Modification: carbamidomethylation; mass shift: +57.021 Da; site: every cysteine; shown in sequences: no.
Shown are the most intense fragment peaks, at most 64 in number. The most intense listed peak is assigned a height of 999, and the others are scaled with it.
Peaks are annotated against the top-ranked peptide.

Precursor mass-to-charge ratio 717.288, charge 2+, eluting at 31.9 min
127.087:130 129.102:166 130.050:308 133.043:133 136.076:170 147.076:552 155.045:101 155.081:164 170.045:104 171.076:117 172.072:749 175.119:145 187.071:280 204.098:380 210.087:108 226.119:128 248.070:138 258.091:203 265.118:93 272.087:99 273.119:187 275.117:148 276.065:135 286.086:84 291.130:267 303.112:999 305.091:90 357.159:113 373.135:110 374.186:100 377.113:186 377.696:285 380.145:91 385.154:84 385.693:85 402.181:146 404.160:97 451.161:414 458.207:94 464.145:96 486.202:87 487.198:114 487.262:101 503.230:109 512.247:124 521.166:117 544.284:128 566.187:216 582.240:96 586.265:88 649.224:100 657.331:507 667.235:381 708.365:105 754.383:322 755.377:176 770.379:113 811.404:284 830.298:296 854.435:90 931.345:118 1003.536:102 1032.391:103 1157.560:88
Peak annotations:
y1	147.076
y2	204.098
y3	291.130
y4	451.161
y5	566.187
y6	667.235
y7	830.298
y8	931.345
y9	1032.391
b2	172.072
b3	303.112
b4	402.181
b5	503.230
y1-NH3	130.050
y2-NH3	187.071
y3-H2O	273.119
y6-H2O	649.224
b2-NH3	155.045
b3-NH3	286.086
b4-NH3	385.154
b5-NH3	486.202
b6-H2O	586.265
a3	275.117
a4	374.186
int(CS)	248.070
int(TY)	265.118
int(DC)	276.065
int(CSG)	305.091
int(TDC)	377.113
int(YTD)	380.145
int(TDCS)	464.145
imm. C(cam)	133.043
imm. Y	136.076
Best match: GNMVTTYTDCSGQ
Estimated confidence: 99%
Lower-ranked matches: -
Modifications: only the fixed ones
Matched intensity: 62%
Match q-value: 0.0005
From protein: DnaJ homolog subfamily B member 9 (DNAJB9, Q9UBS3)
Location: 211-223
Measured neutral mass: 1432.561 Da

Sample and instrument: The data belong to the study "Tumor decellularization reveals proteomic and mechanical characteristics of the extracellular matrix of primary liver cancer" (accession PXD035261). The sample material stems from Homo sapiens. Enzyme: trypsin. The measurements used Orbitrap Fusion Lumos as the mass spectrometer and HCD for fragmentation.